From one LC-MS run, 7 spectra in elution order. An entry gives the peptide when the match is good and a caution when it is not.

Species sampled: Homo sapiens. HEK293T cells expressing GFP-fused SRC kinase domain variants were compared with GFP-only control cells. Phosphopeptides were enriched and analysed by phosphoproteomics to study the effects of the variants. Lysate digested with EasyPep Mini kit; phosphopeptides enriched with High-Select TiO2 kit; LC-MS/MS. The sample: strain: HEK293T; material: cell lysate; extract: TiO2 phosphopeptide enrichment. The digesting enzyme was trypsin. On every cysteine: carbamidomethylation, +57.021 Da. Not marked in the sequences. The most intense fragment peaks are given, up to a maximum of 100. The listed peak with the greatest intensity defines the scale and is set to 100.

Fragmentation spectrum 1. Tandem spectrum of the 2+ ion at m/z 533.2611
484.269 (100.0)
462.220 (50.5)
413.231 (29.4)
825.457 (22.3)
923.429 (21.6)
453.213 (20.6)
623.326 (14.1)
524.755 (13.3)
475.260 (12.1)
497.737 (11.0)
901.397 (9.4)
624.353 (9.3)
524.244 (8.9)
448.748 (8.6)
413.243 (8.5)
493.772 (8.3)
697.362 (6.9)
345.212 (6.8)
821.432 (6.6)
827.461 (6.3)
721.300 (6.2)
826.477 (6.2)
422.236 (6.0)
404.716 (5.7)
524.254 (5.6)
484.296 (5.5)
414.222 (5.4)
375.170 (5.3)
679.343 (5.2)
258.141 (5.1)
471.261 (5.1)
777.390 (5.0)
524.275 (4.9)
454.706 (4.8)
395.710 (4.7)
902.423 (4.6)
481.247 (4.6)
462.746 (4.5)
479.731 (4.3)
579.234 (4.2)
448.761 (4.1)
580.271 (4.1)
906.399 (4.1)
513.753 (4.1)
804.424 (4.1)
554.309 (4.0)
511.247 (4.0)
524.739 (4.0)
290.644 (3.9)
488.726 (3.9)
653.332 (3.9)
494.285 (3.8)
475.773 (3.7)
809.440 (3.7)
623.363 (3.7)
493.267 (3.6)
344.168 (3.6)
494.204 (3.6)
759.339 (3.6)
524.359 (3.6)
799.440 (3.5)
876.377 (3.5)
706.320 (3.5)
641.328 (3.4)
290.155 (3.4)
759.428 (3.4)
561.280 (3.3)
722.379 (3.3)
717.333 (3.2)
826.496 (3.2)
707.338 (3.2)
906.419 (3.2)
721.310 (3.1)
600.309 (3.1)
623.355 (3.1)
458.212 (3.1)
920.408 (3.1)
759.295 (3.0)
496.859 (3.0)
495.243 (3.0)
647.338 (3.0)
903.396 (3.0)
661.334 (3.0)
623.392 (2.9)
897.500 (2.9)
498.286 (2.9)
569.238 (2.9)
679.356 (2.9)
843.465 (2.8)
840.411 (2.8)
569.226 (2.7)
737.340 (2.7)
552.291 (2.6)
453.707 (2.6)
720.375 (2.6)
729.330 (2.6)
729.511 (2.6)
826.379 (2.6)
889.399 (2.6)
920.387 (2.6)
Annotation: 345.212 is y3 | 569.238 is y5 | 826.379 is y7 | 923.429 is y8 | 462.220 is y8^2 | 497.737 is y9^2 | 554.309 is b6 | 721.300 is b7 | 494.204 is y4-18 | 471.261 is y5-98 | 825.457 is y8-98 | 906.399 is y8-17 | 413.231 is y8-98^2 | 453.213 is y8-18^2 | 453.707 is y8-17^2 | 448.748 is y9-98^2 | 488.726 is y9-18^2 | 623.326 is b7-98 | 720.375 is b8-98 | 821.432 is b9-98 | 901.397 is b9-18 | 484.269 is precursor-98^2 | 524.254 is precursor-18^2 | 524.739 is precursor-17^2
Candidate: AAPTRGS(+79.97)PTK (0.98)
Mods: phosphorylation on S7
Theoretical neutral mass: 1064.5016 Da
Precursor error: +5.7 ppm
Bond coverage: 6 of 9
Order taken from the database: T4-R5, P8-K10

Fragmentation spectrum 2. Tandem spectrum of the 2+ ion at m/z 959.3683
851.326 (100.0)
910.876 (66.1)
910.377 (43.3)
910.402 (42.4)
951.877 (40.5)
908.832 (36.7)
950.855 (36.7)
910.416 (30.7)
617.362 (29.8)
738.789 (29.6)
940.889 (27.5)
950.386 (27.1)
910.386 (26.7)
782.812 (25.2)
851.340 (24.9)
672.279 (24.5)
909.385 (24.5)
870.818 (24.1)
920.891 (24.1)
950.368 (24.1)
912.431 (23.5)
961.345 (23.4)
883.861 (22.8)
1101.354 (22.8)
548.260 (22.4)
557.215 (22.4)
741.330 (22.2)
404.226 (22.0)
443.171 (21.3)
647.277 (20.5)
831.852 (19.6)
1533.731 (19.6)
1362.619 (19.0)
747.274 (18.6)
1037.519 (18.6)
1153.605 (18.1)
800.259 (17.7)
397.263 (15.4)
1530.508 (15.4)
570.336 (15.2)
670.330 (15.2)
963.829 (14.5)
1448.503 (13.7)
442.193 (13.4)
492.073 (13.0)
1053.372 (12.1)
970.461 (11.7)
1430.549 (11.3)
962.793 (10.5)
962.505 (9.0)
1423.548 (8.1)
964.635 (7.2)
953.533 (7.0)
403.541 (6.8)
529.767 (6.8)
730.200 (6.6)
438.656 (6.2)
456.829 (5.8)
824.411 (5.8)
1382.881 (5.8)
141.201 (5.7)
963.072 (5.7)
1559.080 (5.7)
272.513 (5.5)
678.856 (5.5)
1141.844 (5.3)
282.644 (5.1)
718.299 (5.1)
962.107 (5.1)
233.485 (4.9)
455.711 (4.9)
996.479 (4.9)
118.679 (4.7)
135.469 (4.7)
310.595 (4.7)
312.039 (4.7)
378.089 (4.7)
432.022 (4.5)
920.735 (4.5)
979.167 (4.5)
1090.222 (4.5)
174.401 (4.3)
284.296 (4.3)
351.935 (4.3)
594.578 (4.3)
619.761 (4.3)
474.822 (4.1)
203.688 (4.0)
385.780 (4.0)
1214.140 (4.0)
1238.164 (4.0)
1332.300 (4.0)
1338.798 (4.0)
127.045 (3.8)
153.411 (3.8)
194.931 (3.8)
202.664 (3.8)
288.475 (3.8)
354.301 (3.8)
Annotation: 404.226 is y4 | 670.330 is y6 | 851.326 is y14^2 | 908.832 is y15^2 | 443.171 is b4 | 557.215 is b5 | 910.377 is precursor-98^2 | 950.368 is precursor-18^2 | 950.855 is precursor-17^2 | 442.193 is int(PENT)
Candidate: TDPENTDY(+79.97)TMEHGATR (0.85) / anything else (0.15)
Mods: phosphorylation on Y8
Theoretical neutral mass: 1916.7248 Da
Precursor error: -1.4 ppm
Bond coverage: 6 of 15
Order taken from the database: P3-E4, T6-M10, E11-H12, G13-R16

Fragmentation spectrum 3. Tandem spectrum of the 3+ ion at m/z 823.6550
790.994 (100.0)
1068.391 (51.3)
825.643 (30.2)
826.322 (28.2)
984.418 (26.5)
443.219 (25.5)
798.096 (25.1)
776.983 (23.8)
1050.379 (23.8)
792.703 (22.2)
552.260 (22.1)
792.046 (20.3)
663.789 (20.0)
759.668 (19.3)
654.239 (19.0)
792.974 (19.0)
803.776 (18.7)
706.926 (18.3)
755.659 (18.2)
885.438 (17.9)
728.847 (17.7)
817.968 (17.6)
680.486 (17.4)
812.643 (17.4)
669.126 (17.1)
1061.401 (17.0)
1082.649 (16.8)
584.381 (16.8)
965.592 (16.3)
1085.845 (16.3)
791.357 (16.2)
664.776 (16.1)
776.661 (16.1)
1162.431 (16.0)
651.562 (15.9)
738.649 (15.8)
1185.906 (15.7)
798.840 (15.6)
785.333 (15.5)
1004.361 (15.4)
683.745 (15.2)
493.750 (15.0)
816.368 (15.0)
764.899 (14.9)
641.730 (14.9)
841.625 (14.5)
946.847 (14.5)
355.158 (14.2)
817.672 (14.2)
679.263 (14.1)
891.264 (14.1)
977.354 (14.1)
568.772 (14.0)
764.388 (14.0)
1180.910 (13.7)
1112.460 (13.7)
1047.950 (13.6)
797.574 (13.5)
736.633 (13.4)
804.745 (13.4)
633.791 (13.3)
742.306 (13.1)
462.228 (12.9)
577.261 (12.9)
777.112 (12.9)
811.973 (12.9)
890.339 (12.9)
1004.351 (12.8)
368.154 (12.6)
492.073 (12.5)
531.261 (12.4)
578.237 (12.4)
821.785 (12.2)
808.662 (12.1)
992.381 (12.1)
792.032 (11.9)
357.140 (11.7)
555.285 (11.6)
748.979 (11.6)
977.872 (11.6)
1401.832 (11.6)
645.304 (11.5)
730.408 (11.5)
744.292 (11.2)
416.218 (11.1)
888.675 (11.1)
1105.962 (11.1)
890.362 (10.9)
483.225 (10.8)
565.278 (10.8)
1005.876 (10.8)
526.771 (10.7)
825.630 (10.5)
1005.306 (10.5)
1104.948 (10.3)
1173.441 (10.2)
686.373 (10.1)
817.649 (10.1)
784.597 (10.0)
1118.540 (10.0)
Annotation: 483.225 is y8^2 | 946.847 is y15^2 | 1004.361 is y16^2 | 1068.391 is y17^2 | 577.261 is b5 | 730.408 is y7-98 | 890.362 is b8-98 | 790.994 is precursor-98^3 | 817.649 is precursor-18^3 | 817.968 is precursor-17^3
Candidate: YGLQDS(+79.97)DEEEEEHPS(+79.97)KTSTK (0.60) / YGLQDS(+79.97)DEEEEEHPSKTS(+79.97)TK (0.15) / YGLQDS(+79.97)DEEEEEHPSKT(+79.97)STK (0.05) / anything else (0.20)
Same sequence; the site is what is uncertain.

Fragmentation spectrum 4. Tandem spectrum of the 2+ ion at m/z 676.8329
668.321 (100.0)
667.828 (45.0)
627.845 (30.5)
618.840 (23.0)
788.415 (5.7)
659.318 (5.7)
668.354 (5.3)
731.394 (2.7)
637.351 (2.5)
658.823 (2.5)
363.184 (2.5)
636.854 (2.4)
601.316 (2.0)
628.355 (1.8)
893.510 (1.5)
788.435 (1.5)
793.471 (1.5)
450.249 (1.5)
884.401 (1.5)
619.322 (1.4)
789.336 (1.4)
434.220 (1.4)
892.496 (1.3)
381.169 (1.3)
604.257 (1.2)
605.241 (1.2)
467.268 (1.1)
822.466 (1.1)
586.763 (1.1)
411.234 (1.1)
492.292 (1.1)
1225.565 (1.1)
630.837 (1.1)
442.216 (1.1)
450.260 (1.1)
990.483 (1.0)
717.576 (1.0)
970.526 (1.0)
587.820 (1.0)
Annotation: 363.184 is y3 | 434.220 is y4 | 731.394 is y7 | 788.415 is y8 | 990.483 is b9 | 970.526 is y10-98 | 467.268 is b4-98 | 604.257 is b5-18 | 605.241 is b5-17 | 789.336 is b7-17 | 411.234 is b8-98^2 | 892.496 is b9-98 | 627.845 is precursor-98^2 | 667.828 is precursor-18^2 | 668.321 is precursor-17^2
Candidate: QRS(+79.97)LGPSLATDK (0.90)
Mods: phosphorylation on S3
Theoretical neutral mass: 1351.6497 Da
Precursor error: +1.1 ppm
Bond coverage: 4 of 11
Order taken from the database: Q1-L4, P6-L8, T10-K12

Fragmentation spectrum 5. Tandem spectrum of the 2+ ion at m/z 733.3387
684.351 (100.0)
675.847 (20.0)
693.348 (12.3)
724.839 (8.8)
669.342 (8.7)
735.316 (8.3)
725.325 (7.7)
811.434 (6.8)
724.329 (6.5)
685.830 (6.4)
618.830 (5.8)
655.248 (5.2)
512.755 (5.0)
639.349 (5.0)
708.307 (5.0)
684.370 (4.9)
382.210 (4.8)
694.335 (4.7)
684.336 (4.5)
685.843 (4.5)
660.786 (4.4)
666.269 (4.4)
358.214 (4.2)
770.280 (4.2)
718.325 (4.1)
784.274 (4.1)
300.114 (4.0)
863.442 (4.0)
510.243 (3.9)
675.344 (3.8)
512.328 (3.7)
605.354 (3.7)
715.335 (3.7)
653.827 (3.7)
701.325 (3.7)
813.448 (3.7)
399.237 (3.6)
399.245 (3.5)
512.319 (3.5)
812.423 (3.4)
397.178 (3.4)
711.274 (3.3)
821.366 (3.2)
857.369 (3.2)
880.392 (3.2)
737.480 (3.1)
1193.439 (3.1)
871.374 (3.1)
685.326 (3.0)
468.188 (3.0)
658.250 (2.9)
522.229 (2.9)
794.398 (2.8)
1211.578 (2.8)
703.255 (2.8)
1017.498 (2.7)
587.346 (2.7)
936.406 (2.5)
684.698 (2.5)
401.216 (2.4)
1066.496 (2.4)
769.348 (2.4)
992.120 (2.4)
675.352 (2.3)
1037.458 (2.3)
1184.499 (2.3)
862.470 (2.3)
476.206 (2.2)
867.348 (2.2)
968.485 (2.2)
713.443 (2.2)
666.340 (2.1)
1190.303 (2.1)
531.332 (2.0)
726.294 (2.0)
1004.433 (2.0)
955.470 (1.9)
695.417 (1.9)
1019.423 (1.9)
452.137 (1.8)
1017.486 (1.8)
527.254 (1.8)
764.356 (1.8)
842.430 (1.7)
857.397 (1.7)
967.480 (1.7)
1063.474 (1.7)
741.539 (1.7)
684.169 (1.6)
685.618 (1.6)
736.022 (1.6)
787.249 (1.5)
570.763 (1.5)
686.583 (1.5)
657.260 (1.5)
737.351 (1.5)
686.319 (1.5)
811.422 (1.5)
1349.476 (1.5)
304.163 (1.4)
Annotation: 304.163 is y2 | 401.216 is y3 | 655.248 is y5 | 770.280 is y6 | 399.237 is b3 | 512.319 is b4 | 811.434 is b7 | 769.348 is y7-98 | 382.210 is b3-17 | 967.480 is b9-98 | 684.351 is precursor-98^2 | 724.329 is precursor-18^2
Candidate: RLEISPDSS(+79.97)PER (0.65) / RLEISPDS(+79.97)SPER (0.30)
Same sequence; the site is what is uncertain.

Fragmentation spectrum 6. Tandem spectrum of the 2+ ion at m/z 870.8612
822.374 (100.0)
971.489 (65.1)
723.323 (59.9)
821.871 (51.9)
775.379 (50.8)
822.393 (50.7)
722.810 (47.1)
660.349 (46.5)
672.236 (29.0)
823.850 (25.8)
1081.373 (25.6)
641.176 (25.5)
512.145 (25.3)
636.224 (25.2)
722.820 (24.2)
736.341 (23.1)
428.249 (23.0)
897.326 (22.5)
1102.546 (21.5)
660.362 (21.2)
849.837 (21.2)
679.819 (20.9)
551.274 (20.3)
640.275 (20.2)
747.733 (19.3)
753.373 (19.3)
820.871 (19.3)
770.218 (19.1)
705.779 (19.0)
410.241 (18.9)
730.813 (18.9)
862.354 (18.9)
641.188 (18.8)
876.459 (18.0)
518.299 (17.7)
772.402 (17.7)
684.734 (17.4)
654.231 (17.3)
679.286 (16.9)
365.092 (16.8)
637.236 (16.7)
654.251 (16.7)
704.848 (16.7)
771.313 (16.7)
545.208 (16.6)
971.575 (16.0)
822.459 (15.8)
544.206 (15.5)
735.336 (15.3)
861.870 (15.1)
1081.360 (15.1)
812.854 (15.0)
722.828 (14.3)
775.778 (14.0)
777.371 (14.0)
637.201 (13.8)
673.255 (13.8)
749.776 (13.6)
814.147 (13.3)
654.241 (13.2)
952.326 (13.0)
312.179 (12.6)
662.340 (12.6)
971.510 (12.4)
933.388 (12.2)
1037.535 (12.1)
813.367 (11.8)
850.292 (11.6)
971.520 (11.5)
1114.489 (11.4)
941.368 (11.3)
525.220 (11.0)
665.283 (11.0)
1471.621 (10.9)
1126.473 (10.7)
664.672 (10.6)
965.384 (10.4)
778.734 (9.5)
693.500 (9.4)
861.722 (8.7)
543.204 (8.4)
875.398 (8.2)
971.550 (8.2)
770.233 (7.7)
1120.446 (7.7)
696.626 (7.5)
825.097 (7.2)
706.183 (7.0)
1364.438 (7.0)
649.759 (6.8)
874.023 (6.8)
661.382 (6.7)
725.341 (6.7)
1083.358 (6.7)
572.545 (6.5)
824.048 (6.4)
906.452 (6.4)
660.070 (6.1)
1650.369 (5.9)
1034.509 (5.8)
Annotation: 660.349 is y5 | 775.379 is y6 | 971.489 is y8 | 679.819 is y11^2 | 512.145 is b4 | 641.176 is b5 | 770.218 is b6 | 1081.373 is b9 | 735.336 is y12-17^2 | 365.092 is b3-18 | 543.204 is b5-98 | 672.236 is b6-98 | 821.871 is precursor-98^2 | 861.870 is precursor-18^2 | 862.354 is precursor-17^2 | 822.374 is precursor-98^2+i
Candidate: S(+79.97)SQEEEPVDPQLM(+15.99)R (0.55) / SS(+79.97)QEEEPVDPQLM(+15.99)R (0.35)
Same sequence; the site is what is uncertain.

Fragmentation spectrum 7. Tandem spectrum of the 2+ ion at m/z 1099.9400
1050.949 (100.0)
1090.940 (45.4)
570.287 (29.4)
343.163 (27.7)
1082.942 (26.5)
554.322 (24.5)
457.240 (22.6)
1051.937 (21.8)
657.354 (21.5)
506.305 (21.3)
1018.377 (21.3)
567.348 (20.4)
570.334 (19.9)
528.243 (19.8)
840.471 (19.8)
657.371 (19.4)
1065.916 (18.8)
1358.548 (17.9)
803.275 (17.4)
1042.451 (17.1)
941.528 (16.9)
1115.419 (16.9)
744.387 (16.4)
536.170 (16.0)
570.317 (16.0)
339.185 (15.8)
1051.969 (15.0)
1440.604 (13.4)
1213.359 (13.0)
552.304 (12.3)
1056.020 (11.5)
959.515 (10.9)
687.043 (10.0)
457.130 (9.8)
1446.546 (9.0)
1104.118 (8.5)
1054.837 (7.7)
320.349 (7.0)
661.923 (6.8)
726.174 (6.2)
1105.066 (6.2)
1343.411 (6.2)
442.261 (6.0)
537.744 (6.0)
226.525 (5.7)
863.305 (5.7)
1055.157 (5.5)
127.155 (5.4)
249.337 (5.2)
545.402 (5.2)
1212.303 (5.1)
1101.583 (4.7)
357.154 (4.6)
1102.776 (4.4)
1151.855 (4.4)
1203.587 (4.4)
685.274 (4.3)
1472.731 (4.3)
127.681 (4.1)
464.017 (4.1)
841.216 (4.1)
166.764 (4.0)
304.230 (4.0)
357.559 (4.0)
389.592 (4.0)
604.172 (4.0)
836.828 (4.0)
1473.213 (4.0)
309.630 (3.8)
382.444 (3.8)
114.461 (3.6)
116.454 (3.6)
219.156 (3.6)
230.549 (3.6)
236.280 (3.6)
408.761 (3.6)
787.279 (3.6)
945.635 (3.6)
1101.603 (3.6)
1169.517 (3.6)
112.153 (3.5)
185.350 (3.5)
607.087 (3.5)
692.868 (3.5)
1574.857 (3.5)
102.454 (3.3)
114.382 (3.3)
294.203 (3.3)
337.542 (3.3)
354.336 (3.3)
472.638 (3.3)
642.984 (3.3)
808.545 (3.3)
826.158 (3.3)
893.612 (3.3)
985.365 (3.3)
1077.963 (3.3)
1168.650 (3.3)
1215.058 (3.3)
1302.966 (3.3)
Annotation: 803.275 is y7 | 1213.359 is y10 | 457.240 is b5 | 570.317 is b6 | 657.354 is b7 | 744.387 is b8 | 863.305 is y15-17^2 | 552.304 is b6-18 | 1050.949 is precursor-98^2 | 1090.940 is precursor-18^2
Candidate: ASQGLLSSIENS(+79.97)ESDSS(+79.97)EAK (0.30) / ASQGLLSSIENS(+79.97)ESDS(+79.97)SEAK (0.20) / ASQGLLSSIENS(+79.97)ES(+79.97)DSSEAK (0.10) / ASQGLLSSIENSES(+79.97)DSS(+79.97)EAK (0.10) / anything else (0.30)
Same sequence; the site is what is uncertain.